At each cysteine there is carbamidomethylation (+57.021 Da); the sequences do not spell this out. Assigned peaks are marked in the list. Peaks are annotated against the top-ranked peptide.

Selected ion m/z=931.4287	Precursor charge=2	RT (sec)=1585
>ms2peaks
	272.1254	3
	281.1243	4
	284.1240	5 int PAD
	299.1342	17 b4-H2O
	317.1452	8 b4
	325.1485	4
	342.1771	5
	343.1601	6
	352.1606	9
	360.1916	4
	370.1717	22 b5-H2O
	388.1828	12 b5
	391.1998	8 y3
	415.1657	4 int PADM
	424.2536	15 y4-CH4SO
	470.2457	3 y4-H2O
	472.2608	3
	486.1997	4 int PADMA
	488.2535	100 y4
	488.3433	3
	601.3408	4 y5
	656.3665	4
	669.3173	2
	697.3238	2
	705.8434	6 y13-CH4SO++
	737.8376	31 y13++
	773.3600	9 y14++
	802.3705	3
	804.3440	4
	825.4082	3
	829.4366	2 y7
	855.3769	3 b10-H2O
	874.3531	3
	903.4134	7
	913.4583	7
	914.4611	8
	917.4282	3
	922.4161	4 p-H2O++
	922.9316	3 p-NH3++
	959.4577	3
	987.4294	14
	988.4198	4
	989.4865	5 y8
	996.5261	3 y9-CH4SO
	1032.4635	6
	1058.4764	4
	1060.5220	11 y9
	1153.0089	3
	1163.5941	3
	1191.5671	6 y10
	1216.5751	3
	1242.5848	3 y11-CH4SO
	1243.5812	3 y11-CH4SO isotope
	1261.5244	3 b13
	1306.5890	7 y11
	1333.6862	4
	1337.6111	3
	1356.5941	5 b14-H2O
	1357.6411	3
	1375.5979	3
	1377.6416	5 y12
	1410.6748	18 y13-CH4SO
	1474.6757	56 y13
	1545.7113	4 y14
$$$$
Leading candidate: ASGTAPADMACDLLPPM[+15.9949]K
Certainty: near certain, 99%
Precursor error: +0.5 ppm
Intensity explained: 74%
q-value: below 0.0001
From protein: histidine kinase (MXAN_0612, Q1DEP3)
Taxon: Myxococcus xanthus
Residues the ladder does not order: A1-T4, D12-L13, P16-K18

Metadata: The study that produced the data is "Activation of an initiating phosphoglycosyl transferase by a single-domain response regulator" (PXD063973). The sample is from Myxococcus xanthus DK 1622. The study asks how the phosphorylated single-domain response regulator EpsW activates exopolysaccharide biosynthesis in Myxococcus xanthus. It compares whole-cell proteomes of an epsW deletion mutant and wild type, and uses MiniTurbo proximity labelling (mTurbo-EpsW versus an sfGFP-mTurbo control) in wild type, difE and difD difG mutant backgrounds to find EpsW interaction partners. Proteolytic enzyme: trypsin. Instrument: Orbitrap Exploris 480; fragmentation: HCD.